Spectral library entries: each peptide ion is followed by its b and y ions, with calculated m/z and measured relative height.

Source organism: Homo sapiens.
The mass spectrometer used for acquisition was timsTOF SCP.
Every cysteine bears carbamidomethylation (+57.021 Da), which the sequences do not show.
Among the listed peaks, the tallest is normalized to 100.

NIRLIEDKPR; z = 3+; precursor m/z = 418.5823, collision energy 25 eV
{435.756, 100} (y7^2+)
{513.806, 73} (y8^2+)
{610.404, 59} (b5)
{644.336, 54} (y5)
{757.420, 44} (y6)
{739.446, 42} (b6)
{854.473, 40} (b7)
{400.267, 36} (y3)
{497.319, 36} (b4)
{384.235, 32} (b3)
{515.294, 26} (y4)
{272.172, 6} (y2)

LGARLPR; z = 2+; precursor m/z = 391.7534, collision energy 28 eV
{385.256, 100} (y3)
{242.150, 63} (b3)
{398.251, 60} (b4)
{272.172, 52} (y2)
{612.394, 47} (y5)
{541.357, 37} (y4)
{511.335, 29} (b5)

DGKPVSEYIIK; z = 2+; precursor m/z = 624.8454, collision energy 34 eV
{713.346, 100} (b7)
{536.344, 85} (y4)
{876.410, 79} (b8)
{851.487, 70} (y7)
{752.419, 46} (y6)
{948.540, 34} (y8)
{989.494, 30} (b9)

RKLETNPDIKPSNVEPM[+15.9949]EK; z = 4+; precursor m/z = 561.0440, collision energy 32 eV
{520.244, 100} (y4)
{748.355, 69} (y6)
{587.792, 51} (y10^2+)
{260.625, 48} (y4^2+)
{750.374, 47} (y13^2+)
{523.745, 46} (y9^2+)
{628.378, 46} (b5)
{276.155, 42} (y2)
{701.848, 41} (y12^2+)
{742.421, 41} (b6)
{649.286, 39} (y5)
{644.334, 39} (y11^2+)
{527.330, 36} (b4)
{646.870, 33} (b11^2+)
{954.500, 31} (b8)
{398.287, 28} (b3)
{983.507, 25} (b17^2+)
{1046.482, 21} (y9)
{423.191, 20} (y3)
{862.398, 10} (y7)
{534.296, 9} (b9^2+)

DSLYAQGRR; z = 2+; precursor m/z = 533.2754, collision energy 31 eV
{516.300, 100} (y4)
{479.214, 95} (b4)
{550.251, 91} (b5)
{750.401, 81} (y6)
{587.337, 81} (y5)
{863.485, 63} (y7)
{316.150, 34} (b3)

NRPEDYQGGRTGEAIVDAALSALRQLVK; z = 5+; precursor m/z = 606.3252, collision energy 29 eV
{692.420, 100} (y13^2+)
{480.712, 84} (b8^2+)
{585.372, 82} (y11^2+)
{766.348, 79} (b14^2+)
{914.578, 77} (y8)
{514.335, 76} (y9^2+)
{666.308, 69} (b12^2+)
{730.829, 69} (b13^2+)
{612.274, 61} (b5)
{642.885, 60} (y12^2+)
{822.890, 55} (b15^2+)
{1098.699, 54} (y10)
{775.337, 48} (b6)
{827.546, 31} (y7)